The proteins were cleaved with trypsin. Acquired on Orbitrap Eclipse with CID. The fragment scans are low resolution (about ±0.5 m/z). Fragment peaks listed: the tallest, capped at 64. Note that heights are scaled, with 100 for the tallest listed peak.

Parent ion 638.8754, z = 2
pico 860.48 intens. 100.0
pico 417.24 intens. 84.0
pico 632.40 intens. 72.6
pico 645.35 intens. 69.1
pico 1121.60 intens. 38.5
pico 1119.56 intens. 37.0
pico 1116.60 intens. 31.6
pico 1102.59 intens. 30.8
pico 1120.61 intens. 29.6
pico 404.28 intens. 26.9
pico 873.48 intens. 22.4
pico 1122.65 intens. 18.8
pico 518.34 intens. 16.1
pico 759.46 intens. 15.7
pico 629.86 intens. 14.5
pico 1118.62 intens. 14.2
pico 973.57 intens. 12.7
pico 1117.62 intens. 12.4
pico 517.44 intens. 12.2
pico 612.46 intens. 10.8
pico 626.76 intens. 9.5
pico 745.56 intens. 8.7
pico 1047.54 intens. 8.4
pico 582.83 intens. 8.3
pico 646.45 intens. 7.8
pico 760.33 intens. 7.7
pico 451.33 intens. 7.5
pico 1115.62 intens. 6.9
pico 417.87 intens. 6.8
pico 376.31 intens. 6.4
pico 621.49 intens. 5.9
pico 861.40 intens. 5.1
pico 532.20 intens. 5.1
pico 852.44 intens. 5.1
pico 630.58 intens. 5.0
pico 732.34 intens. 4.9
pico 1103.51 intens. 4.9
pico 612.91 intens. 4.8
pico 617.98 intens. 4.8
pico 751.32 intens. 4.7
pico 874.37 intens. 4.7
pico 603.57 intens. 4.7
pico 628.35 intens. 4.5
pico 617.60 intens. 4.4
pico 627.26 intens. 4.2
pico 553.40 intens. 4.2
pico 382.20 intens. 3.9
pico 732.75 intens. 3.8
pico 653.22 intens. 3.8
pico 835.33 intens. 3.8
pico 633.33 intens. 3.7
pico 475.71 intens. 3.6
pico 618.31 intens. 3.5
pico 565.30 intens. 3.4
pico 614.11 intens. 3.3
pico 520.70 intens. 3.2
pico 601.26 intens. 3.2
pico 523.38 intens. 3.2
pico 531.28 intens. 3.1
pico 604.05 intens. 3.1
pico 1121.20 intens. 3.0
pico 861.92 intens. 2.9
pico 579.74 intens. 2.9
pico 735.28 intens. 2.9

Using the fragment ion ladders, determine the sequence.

With m/z 638.8754 and charge 2+, the precursor has a neutral mass of 1275.736 Da.

Starting from water plus a proton (19.018), the y series reads from the C-terminus:
y ion 417.24: +398.22 = a gap, left open
y ion 532.20: +114.96 = D
y ion 645.35: +113.15 = L/I
y ion 873.48: +228.13 = a mass that would fit D + L/I, or E + V, or M + P, or N + N
From the final y ion to the whole peptide (MH+): 403.26 = V with the terminal +304.21

The b-ion series, read from the N-terminus, with a start of 1.007 (one proton):
b1 404.28: +403.27 = V with the terminal +304.21
b2 517.44: +113.16 = L/I
b3 632.40: +114.96 = D
b4 745.56: +113.16 = L/I
b5 860.48: +114.92 = D
b6 973.57: +113.09 = L/I
b7 1102.59: +129.02 = E
What is left from the last b ion to MH+ less water: 156.14 = R

The matching sequence is [+304.2071]-VIDIDLER, which has a calculated mass of 1275.736 Da. The mass differences alone cannot distinguish L from I.

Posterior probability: 0.99
Ion assignments:
376.31  a1
404.28  b1
417.24  y3
517.44  b2
532.20  y4
627.26  y5-18
628.35  y5-17
629.86  precursor-18^2+
632.40  b3
633.33  b3 M+1
645.35  y5
646.45  y5 M+1
745.56  b4
860.48  b5
861.40  b5 M+1
873.48  y7
874.37  y7 M+1
973.57  b6
1102.59  b7
1103.51  b7 M+1